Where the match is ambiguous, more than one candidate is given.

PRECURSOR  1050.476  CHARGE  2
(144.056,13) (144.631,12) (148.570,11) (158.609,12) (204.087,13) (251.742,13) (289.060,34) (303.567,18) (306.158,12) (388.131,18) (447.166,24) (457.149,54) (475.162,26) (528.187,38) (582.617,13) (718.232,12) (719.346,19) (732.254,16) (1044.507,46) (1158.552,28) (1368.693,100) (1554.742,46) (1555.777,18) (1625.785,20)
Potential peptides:
#1 HC[Trioxidation]VSAGEPINPEVTEQWR [40%]
#2 none of these [60%]
Ions assigned:
  289.060 b2
  388.131 b3
  447.166 a4
  457.149 b4-18
  475.162 b4
  528.187 b5-18
  719.346 y5
  732.254 b7
  1044.507 y8
  1158.552 y9
  1368.693 y11
  1554.742 y13
  1625.785 y14

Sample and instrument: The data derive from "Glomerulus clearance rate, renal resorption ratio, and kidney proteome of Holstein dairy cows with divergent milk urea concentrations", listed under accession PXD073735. Sample source (organism): Bos taurus. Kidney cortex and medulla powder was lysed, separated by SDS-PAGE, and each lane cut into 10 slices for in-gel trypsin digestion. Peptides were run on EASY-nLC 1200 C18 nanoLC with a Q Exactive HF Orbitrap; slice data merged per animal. Proteins were subjected to digestion with trypsin. Data acquired on Q Exactive HF.